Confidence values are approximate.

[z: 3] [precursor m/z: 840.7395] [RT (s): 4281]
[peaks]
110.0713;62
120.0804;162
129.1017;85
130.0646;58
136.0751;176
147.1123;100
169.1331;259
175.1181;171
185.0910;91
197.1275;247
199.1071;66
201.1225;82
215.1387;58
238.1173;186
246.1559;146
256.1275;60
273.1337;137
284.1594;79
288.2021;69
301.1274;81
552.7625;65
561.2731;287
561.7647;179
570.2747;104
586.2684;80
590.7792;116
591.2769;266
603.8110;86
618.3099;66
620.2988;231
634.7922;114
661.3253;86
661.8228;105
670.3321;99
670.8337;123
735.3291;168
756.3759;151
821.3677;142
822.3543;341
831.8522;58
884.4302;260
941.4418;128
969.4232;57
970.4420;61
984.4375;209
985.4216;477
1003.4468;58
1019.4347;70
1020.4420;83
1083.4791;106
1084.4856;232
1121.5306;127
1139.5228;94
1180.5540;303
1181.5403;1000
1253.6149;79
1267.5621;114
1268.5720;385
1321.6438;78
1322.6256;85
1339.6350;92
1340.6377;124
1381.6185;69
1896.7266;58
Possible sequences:
- M[Oxidation]TSLHGLQGPTISPVYSN[Deamidated]STGEAR	0.80
- MTSLH[Oxidation]GLQGPTISPVYSN[Deamidated]STGEAR	0.20
The peaks do not settle the modification site.
Peak labels for the first candidate: immonium H = 110.0713; immonium Y = 136.0751; int(PV-CO) = 169.1331; y1 = 175.1181; b2-CH4SO = 185.0910; int(PV) = 197.1275; int(PT) = 199.1071; int(SL) = 201.1225; int(TI) = 215.1387; int(GPT-H2O) = 238.1173; y2 = 246.1559; int(GPT) = 256.1275; int(SPV) = 284.1594; b11-H2O^2 = 561.2731; b11-NH3^2 = 561.7647; b11^2 = 570.2747; b5 = 586.2684; y11^2 = 591.2769; b12-NH3^2 = 618.3099; y6 = 620.2988; y12^2 = 634.7922; b13-H2O^2 = 661.3253; b13-NH3^2 = 661.8228; b13^2 = 670.3321; b13^2 13C = 670.8337; y7 = 735.3291; b7 = 756.3759; y8 = 822.3543; b8 = 884.4302; b9 = 941.4418; y9 = 985.4216; y10 = 1084.4856; b11-H2O = 1121.5306; y11 = 1181.5403; y12 = 1268.5720; b13-H2O = 1321.6438; b13-NH3 = 1322.6256

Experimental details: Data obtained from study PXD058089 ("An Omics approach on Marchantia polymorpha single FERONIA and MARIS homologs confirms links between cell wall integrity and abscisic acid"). The sample was obtained from Marchantia polymorpha. The sample: run type: fraction series; material: thallus with rhizoids; pooled conditions: Tak-1, Tak-2, Mpfer-1, Mpmri-1; extract: strong cation exchange fractionation; fraction: SCX fraction 8. The digesting enzyme was trypsin. Fragment spectra were generated by HCD and measured on Q Exactive Plus.